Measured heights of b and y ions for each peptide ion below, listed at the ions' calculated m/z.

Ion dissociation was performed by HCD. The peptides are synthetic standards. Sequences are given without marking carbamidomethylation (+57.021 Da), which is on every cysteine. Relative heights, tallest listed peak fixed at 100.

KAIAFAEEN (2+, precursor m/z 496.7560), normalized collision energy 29
133.0608 | 100 = y1
200.1394 | 8 = b2
262.1034 | 20 = y2
313.2234 | 24 = b3
384.2605 | 18 = b4
462.1831 | 12 = y4
531.3289 | 58 = b5
602.3661 | 47 = b6
731.4086 | 57 = b7
860.4512 | 41 = b8

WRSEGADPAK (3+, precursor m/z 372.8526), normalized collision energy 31
147.1128 | 40 = y1
158.1050 | 5 = y3²⁺
218.1499 | 31 = y2
308.6455 | 2 = b5²⁺
315.2027 | 100 = y3
343.1877 | 6 = b2
430.2296 | 11 = y4
465.7356 | 8 = y9²⁺
501.2667 | 8 = y5
558.2882 | 12 = y6
559.2623 | 10 = b4
616.2838 | 68 = b5
687.3308 | 9 = y7
802.3478 | 9 = b7

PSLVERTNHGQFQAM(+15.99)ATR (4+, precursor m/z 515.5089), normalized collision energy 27
175.1190 | 5 = y1
185.0921 | 12 = b2
247.6232 | 8 = y4²⁺
276.1666 | 8 = y2
283.1418 | 15 = y5²⁺
298.1761 | 2 = b3
347.1711 | 2 = y6²⁺
347.2037 | 38 = y3
364.5246 | 5 = b10³⁺
407.2108 | 58 = b11³⁺
420.7053 | 8 = y7²⁺
456.2336 | 22 = b12³⁺
494.2391 | 52 = y4
498.9198 | 100 = b13³⁺
517.7725 | 12 = b9²⁺
522.5988 | 25 = b14³⁺
546.2833 | 22 = b10²⁺
565.2762 | 100 = y5
571.6106 | 8 = b15³⁺
587.9532 | 8 = y15³⁺
610.3126 | 75 = b11²⁺
625.6478 | 25 = y16³⁺
654.6585 | 75 = y17³⁺
683.8467 | 50 = b12²⁺
693.3348 | 22 = y6
747.8760 | 30 = b13²⁺
783.3946 | 15 = b14²⁺
840.4033 | 12 = y7
897.4789 | 2 = b8

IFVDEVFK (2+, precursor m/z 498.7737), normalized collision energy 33
147.1128 | 10 = y1
261.1598 | 25 = b2
294.1812 | 43 = y2
393.2496 | 14 = y3
522.2922 | 18 = y4
637.3192 | 33 = y5
736.3876 | 100 = y6
883.4560 | 63 = y7

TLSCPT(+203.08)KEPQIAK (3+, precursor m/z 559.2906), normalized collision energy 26
147.1128 | 14 = y1
215.1390 | 47 = b2
218.1499 | 18 = y2
302.1711 | 7 = b3
331.2340 | 2 = y3
462.2017 | 8 = b4
556.3453 | 24 = y5
607.8350 | 9 = y9²⁺
685.3879 | 3 = y6
687.8503 | 5 = y10²⁺
731.3663 | 100 = y11²⁺
787.9084 | 7 = y12²⁺

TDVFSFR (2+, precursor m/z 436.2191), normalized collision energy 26
175.1190 | 9 = y1
217.0819 | 51 = b2
316.1503 | 10 = b3
322.1874 | 3 = y2
328.1818 | 2 = y5²⁺
409.2194 | 37 = y3
556.2878 | 100 = y4
655.3562 | 75 = y5
770.3832 | 22 = y6

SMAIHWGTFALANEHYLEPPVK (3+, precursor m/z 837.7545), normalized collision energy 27
147.1128 | 25 = y1
219.0798 | 6 = b2
290.1169 | 31 = b3
403.2010 | 4 = b4
440.2867 | 100 = y4
491.7715 | 17 = y8²⁺
540.2599 | 32 = b5
569.3293 | 6 = y5
613.3142 | 8 = y10²⁺
648.8328 | 7 = y11²⁺
682.4134 | 15 = y6
726.3392 | 32 = b6
833.8934 | 26 = b15²⁺
845.4767 | 16 = y7
893.4622 | 69 = y16²⁺
915.4250 | 30 = b16²⁺
971.9670 | 16 = b17²⁺
982.5356 | 22 = y8
986.5018 | 76 = y17²⁺
1036.4884 | 98 = b18²⁺
1055.0312 | 66 = y18²⁺
1102.5139 | 9 = b10
1111.5782 | 19 = y9
1225.6212 | 8 = y10
1286.6350 | 6 = b12

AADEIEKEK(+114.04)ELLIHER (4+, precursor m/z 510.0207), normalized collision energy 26
143.0815 | 16 = b2
175.1190 | 1 = y1
221.1139 | 1 = y3²⁺
258.1085 | 4 = b3
277.6559 | 1 = y4²⁺
334.1979 | 1 = y5²⁺
387.1510 | 3 = b4
390.7400 | 2 = y6²⁺
441.2205 | 6 = y3
470.2684 | 3 = y10³⁺
513.2826 | 8 = y11³⁺
550.9773 | 17 = y12³⁺
554.3045 | 9 = y4
576.3302 | 1 = y8²⁺
593.9915 | 13 = y13³⁺
632.3338 | 100 = y14³⁺
640.8515 | 2 = y9²⁺
656.0129 | 27 = y15³⁺
667.3886 | 5 = y5
704.8990 | 5 = y10²⁺
742.3856 | 1 = b12²⁺
769.4203 | 10 = y11²⁺
780.4727 | 2 = y6
825.9623 | 6 = y12²⁺
890.4836 | 1 = y13²⁺

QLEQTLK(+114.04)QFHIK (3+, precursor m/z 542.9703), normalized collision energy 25
147.1128 | 41 = y1
242.1499 | 23 = b2
260.1969 | 28 = y2
371.1925 | 12 = b3
397.2558 | 19 = y3
457.7640 | 47 = y6²⁺
514.3060 | 44 = y7²⁺
544.3242 | 27 = y4
564.8298 | 83 = y8²⁺
628.8591 | 46 = y9²⁺
672.3828 | 55 = y5
693.3804 | 100 = y10²⁺
749.9225 | 41 = y11²⁺
914.5207 | 23 = y6

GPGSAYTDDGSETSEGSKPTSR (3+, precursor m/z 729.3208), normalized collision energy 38
155.0815 | 35 = b2
175.1190 | 14 = y1
212.1030 | 18 = b3
262.1510 | 5 = y2
294.6768 | 3 = y5²⁺
299.1350 | 10 = b4
363.1987 | 5 = y3
366.7036 | 3 = y7²⁺
370.1721 | 6 = b5
460.2514 | 100 = y4
474.7409 | 7 = y9²⁺
525.2647 | 7 = y10²⁺
533.2354 | 3 = b6
588.3464 | 13 = y5
589.7860 | 3 = y11²⁺
633.3021 | 4 = y12²⁺
661.8127 | 9 = y13²⁺
675.3784 | 14 = y6
719.3262 | 8 = y14²⁺
732.3999 | 59 = y7
749.3101 | 3 = b8
776.8397 | 6 = y15²⁺
827.3635 | 8 = y16²⁺
861.4424 | 28 = y8
908.8952 | 3 = y17²⁺
948.4745 | 44 = y9
1049.5222 | 39 = y10
1178.5648 | 14 = y11
1265.5968 | 9 = y12
1322.6183 | 16 = y13
1437.6453 | 8 = y14
1552.6721 | 7 = y15
1653.7198 | 5 = y16

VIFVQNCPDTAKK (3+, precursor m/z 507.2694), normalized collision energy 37
147.1128 | 25 = y1
213.1598 | 51 = b2
275.2078 | 21 = y2
330.1898 | 4 = y6²⁺
346.2449 | 13 = y3
360.2282 | 17 = b3
410.2051 | 5 = y7²⁺
447.2926 | 39 = y4
459.2966 | 5 = b4
531.2559 | 10 = y9²⁺
562.3195 | 12 = y5
580.7900 | 6 = y10²⁺
587.3552 | 2 = b5
654.3243 | 6 = y11²⁺
659.3723 | 100 = y6
819.4029 | 32 = y7
933.4459 | 50 = y8
1061.5044 | 22 = y9
1160.5729 | 8 = y10

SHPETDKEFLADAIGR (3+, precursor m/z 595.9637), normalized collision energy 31
175.1190 | 5 = y1
225.0982 | 100 = b2
226.1004 | 7 = b4²⁺
232.1404 | 4 = y2
345.2245 | 3 = y3
416.2616 | 17 = y4
462.7065 | 1 = b8²⁺
531.2885 | 16 = y5
536.2407 | 4 = b9²⁺
560.3115 | 3 = y10²⁺
602.3256 | 38 = y6
667.2682 | 4 = b6
668.3488 | 8 = y12²⁺
715.4097 | 21 = y7
732.8701 | 4 = y13²⁺
781.3965 | 93 = y14²⁺
795.3632 | 3 = b7
862.4781 | 19 = y8
924.4058 | 1 = b8
991.5208 | 11 = y9
1119.6157 | 3 = y10
1234.6426 | 3 = y11
1335.6903 | 2 = y12

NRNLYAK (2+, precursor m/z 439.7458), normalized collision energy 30
147.1128 | 71 = y1
218.1499 | 49 = y2
249.6428 | 2 = b4²⁺
271.1513 | 5 = b2
331.1745 | 1 = b5²⁺
381.2133 | 11 = y3
385.1942 | 22 = b3
498.2783 | 81 = b4
608.3402 | 6 = y5
661.3416 | 100 = b5
732.3787 | 78 = b6